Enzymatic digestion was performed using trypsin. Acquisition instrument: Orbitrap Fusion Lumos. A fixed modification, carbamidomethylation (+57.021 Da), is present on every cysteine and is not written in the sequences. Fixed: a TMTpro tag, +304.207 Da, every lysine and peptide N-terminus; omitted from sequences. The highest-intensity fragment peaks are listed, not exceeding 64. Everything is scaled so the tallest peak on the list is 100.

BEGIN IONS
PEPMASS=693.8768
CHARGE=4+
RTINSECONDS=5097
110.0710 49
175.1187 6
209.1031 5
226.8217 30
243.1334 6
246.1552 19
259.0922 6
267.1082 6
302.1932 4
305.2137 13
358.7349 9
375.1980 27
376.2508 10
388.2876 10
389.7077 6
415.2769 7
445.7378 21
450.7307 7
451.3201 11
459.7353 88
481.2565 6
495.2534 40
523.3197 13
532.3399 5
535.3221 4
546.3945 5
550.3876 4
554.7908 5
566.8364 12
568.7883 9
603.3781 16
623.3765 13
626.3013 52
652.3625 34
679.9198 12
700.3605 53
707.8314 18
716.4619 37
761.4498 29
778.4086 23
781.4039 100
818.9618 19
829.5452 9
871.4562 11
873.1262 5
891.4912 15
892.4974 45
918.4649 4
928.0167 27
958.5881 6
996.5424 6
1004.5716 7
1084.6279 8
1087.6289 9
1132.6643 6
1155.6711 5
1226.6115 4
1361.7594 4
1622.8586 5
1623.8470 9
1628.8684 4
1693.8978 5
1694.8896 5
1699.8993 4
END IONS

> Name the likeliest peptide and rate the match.
AFEEHAFDYLLKPIDEAR (very high, 99%)

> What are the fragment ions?
175.1187 y1, 246.1552 y2, 375.1980 y3, 700.3605 y6, 1132.6643 y7, 566.8364 y7^2, 623.3765 y8^2, 679.9198 y9^2, 761.4498 y10^2, 818.9618 y11^2, 892.4974 y12^2, 928.0167 y13^2, 996.5424 y14^2, 376.2508 b1, 523.3197 b2, 652.3625 b3, 781.4039 b4, 918.4649 b5, 459.7353 b5^2, 495.2534 b6^2, 568.7883 b7^2, 626.3013 b8^2, 707.8314 b9^2, 450.7307 b5-H2O^2, 209.1031 int HA, 259.0922 int EE, 267.1082 int EH, 546.3945 int LK, 110.0710 Imm-H, 305.2137 cleaved tag

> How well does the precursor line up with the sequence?
The calculated m/z equals 693.8768; accordingly, the error equals 0.0 ppm.

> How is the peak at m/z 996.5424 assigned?
Ion y14^2 is the peak at m/z 996.5424: the last 14 residues (HAFDYLLKPIDEAR), charge 2+.

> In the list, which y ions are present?
y1, y2, y3, y6, y7, y8, y9, y10, y11, y12, y13 and y14.

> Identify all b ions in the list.
b1, b2, b3, b4, b5, b6, b7, b8 and b9.